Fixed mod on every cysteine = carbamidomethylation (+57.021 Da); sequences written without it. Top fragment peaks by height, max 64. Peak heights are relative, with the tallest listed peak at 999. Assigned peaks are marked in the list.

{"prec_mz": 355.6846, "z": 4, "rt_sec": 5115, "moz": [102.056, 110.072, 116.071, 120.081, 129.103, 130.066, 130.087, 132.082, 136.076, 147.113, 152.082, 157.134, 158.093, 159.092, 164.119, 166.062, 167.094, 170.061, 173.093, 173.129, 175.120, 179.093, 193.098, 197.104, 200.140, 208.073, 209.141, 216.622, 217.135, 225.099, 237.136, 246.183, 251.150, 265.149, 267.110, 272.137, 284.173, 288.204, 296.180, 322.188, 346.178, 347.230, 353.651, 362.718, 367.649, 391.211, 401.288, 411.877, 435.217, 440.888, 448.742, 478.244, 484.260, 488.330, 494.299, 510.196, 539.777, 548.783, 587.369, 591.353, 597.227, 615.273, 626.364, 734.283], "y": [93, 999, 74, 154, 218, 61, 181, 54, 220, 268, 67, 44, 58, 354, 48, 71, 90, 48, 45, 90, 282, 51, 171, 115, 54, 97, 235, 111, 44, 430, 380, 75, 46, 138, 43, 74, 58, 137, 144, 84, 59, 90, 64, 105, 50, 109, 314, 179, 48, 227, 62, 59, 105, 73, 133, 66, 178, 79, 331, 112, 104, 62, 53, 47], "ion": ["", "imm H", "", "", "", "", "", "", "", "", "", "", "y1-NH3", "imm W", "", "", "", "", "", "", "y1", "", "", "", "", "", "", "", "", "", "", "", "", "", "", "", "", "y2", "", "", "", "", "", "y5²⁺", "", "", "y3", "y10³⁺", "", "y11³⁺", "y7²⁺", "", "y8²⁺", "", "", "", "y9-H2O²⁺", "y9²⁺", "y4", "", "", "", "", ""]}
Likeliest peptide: VSHQ[Deamidated]AGDHWLIR
Conf.: 98%
Calculated monoisotopic mass: 1418.7055 Da
Error: +2.7 ppm
Cleavages seen: 10 of 11
Taxon: Homo sapiens

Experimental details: Species: Homo sapiens. Conditions of this sample: material: cells; extract: HLA class I bound peptides (immunoprecipitation); fraction: SCX fraction 3. Acquired with HCD fragmentation.